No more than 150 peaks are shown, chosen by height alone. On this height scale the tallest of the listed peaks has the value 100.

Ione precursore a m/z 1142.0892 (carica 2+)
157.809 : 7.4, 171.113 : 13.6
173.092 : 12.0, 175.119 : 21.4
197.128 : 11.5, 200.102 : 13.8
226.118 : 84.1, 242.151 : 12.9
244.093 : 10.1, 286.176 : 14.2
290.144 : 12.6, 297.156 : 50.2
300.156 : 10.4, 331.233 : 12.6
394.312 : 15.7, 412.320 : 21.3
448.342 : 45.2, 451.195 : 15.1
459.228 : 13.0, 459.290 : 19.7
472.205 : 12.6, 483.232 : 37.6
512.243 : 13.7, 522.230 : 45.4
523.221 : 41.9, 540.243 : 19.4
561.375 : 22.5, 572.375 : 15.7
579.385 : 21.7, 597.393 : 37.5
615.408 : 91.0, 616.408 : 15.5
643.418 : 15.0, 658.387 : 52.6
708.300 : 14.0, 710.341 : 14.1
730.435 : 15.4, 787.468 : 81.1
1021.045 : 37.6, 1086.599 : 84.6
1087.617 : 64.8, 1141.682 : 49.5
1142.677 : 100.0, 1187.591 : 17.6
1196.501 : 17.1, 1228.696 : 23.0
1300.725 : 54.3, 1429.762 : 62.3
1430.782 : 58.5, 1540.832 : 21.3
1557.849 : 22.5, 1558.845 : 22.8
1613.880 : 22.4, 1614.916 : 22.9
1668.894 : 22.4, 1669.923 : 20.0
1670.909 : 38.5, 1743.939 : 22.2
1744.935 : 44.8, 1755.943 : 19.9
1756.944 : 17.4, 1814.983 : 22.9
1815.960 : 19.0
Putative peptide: ENPQAWQETLGEIGSAIQALK, probability 99%
Calculated mass: 2282.1543 Da
Precursor mass error: +4.2 ppm
Intensity explained: 41%
Backbone bonds with an ion: 13 of 20
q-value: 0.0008
Precursor neutral mass: 2282.164 Da
Order taken from the database: E1-N2, P3-Q4, T9-L10, G11-I13, A19-K21
Peaks accounted for: y3 (331.233); y4 (459.290); y5 (572.375); y6 (643.418); y7 (730.435); y8 (787.468); y11 (1086.599); y13 (1300.725); y14 (1429.762); y15 (1557.849); y16 (1743.939); y17 (1814.983); b2 (244.093); b5 (540.243); y15-NH3 (1540.832); b4-H2O (451.195); b5-H2O (522.230); b5-NH3 (523.221); b6-H2O (708.300); a5 (512.243); int PQA (297.156); int LGE (300.156); int PQAW (483.232); y15 isotope (1558.845); y16 isotope (1744.935)

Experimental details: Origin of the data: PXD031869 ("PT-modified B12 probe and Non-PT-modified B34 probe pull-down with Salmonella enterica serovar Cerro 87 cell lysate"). Sample from Salmonella enterica subsp. enterica serovar Cerro. Sample conditions: strain: Cerro 87; material: cell lysate pull-down; medium: LB; treatment: PT-modified DNA probe B12 pull-down. The proteins had been digested by trypsin. MS instrument: Q Exactive.